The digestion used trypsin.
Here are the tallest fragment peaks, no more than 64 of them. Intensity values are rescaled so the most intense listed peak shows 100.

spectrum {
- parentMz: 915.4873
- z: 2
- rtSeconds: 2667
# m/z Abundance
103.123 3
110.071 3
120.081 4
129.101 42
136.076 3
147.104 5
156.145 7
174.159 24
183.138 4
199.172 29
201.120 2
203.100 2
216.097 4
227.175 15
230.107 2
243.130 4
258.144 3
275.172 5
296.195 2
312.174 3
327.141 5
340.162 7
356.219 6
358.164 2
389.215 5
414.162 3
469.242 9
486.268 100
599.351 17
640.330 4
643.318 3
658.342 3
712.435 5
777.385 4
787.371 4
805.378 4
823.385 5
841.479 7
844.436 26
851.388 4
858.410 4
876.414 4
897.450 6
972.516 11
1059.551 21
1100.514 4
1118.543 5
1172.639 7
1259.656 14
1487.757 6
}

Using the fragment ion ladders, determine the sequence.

The neutral mass is 1828.960 Da for the 2+ precursor at m/z 915.4873.

y ladder (C-terminus first), start = water + proton (19.018):
y2 275.172: +256.154 = a gap that may be K + Q (this step gives no order)
y3 389.215: +114.043 = N
y4 486.268: +97.053 = P
y5 599.351: +113.083 = L/I
y6 712.435: +113.084 = L/I
y7 841.479: +129.044 = E
y8 972.516: +131.037 = M
y9 1059.551: +87.035 = S
y10 1172.639: +113.088 = L/I
Last y ion to MH+: 657.33 = a gap, left open

b ions: N-terminus first, starting mass one proton (1.007):
b2 227.175: +226.168 = possibly L/I + L/I
b3 356.219: +129.044 = E
b? 658.342: +302.123 = a gap, left open
b? 1118.543: +460.201 = a gap, left open

Reading, N- to C-terminus: [gap 226.168]E[gap 302.123]LSMELLPN[gap 256.154] (unresolved stretches are given as masses). I and L are not distinguished.

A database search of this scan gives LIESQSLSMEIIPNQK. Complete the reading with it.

LI weighs 226.168, for the gap of 226.168.
SQS weighs 302.123, for the gap of 302.123.
QK weighs 256.154, for the gap of 256.154.
Calculated mass 1828.960 Da; observed 1828.960 Da.

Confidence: very high, 99%
Ions assigned:
129.10  y1-H2O
216.10  internal SQ
227.18  b2
258.14  y2-NH3
275.17  y2
340.16  internal PNQ
356.22  b3
389.22  y3
469.24  y4-NH3
486.27  y4
599.35  y5
640.33  b6-H2O
658.34  b6
712.44  y6
841.48  y7
972.52  y8
1059.55  y9
1118.54  b10
1172.64  y10